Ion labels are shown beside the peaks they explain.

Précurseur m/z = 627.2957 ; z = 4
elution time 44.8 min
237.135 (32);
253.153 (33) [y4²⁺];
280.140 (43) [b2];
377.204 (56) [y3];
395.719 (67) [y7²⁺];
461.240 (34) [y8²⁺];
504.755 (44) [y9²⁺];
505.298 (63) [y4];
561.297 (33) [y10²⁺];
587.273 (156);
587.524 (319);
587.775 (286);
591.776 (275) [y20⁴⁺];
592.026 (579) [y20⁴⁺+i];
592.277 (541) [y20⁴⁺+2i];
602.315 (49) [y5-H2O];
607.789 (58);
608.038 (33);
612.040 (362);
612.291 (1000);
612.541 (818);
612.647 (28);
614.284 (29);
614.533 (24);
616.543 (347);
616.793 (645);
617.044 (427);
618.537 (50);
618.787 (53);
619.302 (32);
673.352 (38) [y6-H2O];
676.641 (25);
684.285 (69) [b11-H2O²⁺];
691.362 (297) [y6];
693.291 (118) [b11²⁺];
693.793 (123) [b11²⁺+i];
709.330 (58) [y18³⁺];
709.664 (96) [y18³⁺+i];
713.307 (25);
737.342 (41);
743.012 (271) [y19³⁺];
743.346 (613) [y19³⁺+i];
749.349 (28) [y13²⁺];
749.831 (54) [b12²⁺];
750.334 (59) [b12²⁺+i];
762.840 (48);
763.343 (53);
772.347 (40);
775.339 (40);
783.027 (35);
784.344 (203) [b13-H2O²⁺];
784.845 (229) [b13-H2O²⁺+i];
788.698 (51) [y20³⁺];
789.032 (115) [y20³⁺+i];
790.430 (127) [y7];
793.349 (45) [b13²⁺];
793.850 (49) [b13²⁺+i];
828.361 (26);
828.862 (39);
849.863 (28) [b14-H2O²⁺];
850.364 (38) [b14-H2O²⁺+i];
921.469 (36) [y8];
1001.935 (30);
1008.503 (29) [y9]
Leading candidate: (+43.01)-VHTVRDEEC(+57.02)SELSMVADKTEK
Confidence: leaning, 80%
Neutral mass: 2505.154 Da

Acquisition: Sample species: Mus musculus. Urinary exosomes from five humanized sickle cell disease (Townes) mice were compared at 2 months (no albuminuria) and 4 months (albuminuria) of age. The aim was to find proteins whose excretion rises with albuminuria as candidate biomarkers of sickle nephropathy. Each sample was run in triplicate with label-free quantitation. Sample conditions: genotype: humanized sickle cell disease (Townes); material: urinary exosomes. Protease for the digest: trypsin. Tandem mass spectra were obtained on LTQ Orbitrap by means of CID fragmentation.